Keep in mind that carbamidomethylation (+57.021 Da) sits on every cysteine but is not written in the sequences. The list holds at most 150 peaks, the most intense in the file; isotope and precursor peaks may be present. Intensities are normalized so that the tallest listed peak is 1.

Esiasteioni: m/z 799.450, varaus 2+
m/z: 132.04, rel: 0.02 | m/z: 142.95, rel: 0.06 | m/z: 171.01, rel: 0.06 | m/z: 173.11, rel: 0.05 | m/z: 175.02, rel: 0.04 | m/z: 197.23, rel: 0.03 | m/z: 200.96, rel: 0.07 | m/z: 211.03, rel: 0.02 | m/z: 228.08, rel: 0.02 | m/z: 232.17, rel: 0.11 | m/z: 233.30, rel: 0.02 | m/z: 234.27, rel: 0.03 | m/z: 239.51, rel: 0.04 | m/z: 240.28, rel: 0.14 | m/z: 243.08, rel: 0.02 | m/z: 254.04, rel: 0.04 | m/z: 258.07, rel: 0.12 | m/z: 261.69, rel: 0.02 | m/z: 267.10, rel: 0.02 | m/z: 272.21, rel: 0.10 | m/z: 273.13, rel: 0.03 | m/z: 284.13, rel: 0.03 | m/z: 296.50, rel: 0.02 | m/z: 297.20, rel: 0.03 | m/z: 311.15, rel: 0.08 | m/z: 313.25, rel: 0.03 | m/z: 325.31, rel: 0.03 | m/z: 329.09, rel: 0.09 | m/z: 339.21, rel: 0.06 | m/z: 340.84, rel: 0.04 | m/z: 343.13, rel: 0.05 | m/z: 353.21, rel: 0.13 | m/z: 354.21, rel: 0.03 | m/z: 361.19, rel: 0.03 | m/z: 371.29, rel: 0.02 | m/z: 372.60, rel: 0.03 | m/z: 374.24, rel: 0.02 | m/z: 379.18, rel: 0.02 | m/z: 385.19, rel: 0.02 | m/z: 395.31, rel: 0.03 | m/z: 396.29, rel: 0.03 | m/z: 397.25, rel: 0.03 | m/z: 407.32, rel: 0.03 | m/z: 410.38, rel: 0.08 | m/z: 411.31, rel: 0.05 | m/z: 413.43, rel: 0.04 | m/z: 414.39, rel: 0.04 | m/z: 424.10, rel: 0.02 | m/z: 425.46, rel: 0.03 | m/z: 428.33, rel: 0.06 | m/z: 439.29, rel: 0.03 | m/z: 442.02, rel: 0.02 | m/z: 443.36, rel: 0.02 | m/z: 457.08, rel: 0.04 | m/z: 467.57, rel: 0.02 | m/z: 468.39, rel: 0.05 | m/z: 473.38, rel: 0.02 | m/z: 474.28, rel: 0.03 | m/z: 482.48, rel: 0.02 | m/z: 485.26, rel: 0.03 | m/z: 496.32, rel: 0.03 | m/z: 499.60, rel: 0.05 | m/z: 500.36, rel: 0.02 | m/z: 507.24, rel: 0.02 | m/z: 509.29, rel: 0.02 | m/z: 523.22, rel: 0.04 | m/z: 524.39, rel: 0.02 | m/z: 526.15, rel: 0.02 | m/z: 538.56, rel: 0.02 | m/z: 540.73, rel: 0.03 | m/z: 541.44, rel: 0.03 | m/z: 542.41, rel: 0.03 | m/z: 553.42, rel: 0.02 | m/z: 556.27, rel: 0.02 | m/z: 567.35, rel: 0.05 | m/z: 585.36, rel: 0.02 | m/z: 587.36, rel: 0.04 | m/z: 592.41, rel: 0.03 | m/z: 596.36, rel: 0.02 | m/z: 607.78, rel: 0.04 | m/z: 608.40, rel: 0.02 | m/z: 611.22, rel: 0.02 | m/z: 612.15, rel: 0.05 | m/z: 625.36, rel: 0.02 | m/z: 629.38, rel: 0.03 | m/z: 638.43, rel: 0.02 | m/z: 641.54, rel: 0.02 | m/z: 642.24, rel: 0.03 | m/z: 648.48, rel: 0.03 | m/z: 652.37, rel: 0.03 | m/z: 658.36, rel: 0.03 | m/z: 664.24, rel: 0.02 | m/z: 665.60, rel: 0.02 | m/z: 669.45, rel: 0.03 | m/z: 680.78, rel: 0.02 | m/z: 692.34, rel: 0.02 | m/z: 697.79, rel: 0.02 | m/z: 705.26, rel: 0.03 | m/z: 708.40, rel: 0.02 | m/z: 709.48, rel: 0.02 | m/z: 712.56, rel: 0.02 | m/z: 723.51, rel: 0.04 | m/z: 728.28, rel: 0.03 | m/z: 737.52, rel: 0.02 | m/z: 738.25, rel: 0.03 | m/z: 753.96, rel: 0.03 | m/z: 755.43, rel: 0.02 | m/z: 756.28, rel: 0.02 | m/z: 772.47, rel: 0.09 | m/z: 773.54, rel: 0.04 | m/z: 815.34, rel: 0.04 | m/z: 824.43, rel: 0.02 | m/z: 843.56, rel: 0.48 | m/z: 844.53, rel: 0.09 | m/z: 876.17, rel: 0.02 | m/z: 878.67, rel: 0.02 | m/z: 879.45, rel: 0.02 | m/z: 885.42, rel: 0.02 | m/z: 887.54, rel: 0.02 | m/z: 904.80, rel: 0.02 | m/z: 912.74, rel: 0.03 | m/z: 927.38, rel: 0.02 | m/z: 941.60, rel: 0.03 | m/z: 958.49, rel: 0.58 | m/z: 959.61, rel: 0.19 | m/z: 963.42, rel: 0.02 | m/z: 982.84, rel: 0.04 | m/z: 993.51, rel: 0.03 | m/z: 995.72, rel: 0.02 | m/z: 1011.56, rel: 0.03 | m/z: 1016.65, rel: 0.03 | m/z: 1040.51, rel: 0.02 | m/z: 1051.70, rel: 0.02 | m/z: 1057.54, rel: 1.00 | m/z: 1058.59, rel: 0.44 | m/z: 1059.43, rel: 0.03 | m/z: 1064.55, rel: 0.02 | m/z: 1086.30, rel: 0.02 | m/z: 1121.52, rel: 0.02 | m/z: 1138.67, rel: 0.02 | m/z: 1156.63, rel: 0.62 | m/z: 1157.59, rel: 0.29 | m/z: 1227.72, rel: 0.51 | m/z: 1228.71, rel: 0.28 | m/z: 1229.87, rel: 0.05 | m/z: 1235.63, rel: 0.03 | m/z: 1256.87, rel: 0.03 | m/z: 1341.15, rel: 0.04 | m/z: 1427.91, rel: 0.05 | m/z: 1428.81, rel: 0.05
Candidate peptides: {"GISIAVVDANAIIEGR": "secure"}
Calculated monoisotopic mass: 1596.8835 Da
Intensity explained: 58%
Bond coverage: 13 of 15
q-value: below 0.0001
Precursor neutral mass: 1596.885 Da
Order not shown by the fragments: G1-S3
Ion assignments: [(175.02, "y1"), (232.17, "y2"), (240.28, "b3-H2O"), (258.07, "b3"), (353.21, "b4-H2O"), (354.21, "b4-H2O M+1"), (361.19, "y3"), (474.28, "y4"), (587.36, "y5"), (658.36, "y6"), (772.47, "y7"), (773.54, "y7 M+1"), (843.56, "y8"), (844.53, "y8 M+1"), (958.49, "y9"), (959.61, "y9 M+1"), (993.51, "b11-H2O"), (1011.56, "b11"), (1040.51, "y10-NH3"), (1057.54, "y10"), (1058.59, "y10 M+1"), (1138.67, "y11-H2O"), (1156.63, "y11"), (1157.59, "y11 M+1"), (1227.72, "y12"), (1228.71, "y12 M+1")]

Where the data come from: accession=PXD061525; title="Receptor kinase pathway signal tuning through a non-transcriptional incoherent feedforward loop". The sample derives from Arabidopsis thaliana. The protein sample was treated with trypsin for digestion. Run on Orbitrap Fusion. Fragment tolerance: 0.5 m/z.